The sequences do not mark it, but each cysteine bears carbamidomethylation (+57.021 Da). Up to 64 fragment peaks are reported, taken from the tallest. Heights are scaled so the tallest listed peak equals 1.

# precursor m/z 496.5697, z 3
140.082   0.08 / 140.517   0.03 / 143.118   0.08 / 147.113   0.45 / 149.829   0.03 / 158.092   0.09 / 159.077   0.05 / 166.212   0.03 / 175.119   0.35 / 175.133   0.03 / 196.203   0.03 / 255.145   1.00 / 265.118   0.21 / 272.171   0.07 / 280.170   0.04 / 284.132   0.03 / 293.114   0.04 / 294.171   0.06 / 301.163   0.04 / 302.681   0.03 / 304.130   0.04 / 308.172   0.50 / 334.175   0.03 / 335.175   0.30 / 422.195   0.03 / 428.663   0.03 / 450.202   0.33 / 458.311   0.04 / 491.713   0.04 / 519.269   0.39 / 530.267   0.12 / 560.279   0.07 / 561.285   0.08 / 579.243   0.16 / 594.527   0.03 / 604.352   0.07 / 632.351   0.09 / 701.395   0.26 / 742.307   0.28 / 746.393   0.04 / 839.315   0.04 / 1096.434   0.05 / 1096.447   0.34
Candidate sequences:
- AVHPNLNYEDGMK, 0.99
Modifications: none
Monoisotopic mass: 1486.6875 Da
Matched intensity: 47%
Backbone bonds with an ion: 8 of 12
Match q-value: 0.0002
From protein: MICOS complex subunit MIC60-2 (immt-2, Q9XXN2)
Protein positions: 297-309
Organism: Caenorhabditis elegans
Measured neutral mass: 1486.687 Da
Order taken from the database: A1-H3, P4-N5, G11-M12
Assigned peaks:
b3: 308.172
y1: 147.113
b5: 519.269
y4: 450.202
y3: 335.175
y6: 742.307
int YE-28: 265.118
y5: 579.243
b6: 632.351
a2: 143.118
b7: 746.393
y7-17: 839.315
int YE: 293.114

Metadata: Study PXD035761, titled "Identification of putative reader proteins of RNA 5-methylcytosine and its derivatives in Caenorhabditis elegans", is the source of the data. The sample analysed here came from Caenorhabditis elegans. Proteins were proteolysed with trypsin. Data were collected on Q Exactive. The peak lists were processed by MaxQuant, which moves fragments of known charge to their 1+ m/z.